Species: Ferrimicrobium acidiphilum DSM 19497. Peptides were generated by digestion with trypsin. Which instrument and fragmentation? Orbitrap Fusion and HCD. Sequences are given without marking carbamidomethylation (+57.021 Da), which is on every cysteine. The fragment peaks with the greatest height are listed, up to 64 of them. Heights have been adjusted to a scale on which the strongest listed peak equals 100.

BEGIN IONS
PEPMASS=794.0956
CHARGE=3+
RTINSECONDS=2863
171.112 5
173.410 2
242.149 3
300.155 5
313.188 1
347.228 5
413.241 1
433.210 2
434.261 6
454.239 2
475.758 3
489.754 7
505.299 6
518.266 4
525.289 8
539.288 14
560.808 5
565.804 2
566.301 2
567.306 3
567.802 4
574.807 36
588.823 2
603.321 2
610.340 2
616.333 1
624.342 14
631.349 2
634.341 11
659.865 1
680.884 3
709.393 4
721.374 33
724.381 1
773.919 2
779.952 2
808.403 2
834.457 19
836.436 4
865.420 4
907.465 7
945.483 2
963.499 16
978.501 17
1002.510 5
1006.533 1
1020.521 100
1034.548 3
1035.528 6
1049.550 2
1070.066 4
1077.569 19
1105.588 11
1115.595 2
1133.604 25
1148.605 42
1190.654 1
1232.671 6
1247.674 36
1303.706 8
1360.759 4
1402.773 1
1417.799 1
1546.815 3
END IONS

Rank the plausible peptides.
GIAADQATHLVAVLGELSEASSLK [99%]

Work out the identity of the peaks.
347.228: y3, 434.261: y4, 505.299: y5, 634.341: y6, 721.374: y7, 834.457: y8, 963.499: y9, 1020.521: y10, 1133.604: y11, 567.306: y11²⁺, 1232.671: y12, 1303.706: y13, 1402.773: y14, 1034.548: y20²⁺, 1070.066: y21²⁺, 1105.588: y22²⁺, 171.112: b2, 242.149: b3, 313.188: b4, 865.420: b9, 433.210: b9²⁺, 978.501: b10, 489.754: b10²⁺, 1077.569: b11, 539.288: b11²⁺, 1148.605: b12, 574.807: b12²⁺, 1247.674: b13, 624.342: b13²⁺, 1360.759: b14, 680.884: b14²⁺, 709.393: b15²⁺, 1546.815: b16, 773.919: b16²⁺, 616.333: y6-H2O, 945.483: y9-H2O, 1002.510: y10-H2O, 1115.595: y11-H2O, 565.804: b12-H2O²⁺, 300.155: int. LGE, 413.241: int. LGEL, 566.301: b12-H2O²⁺+i, 567.802: y11²⁺+i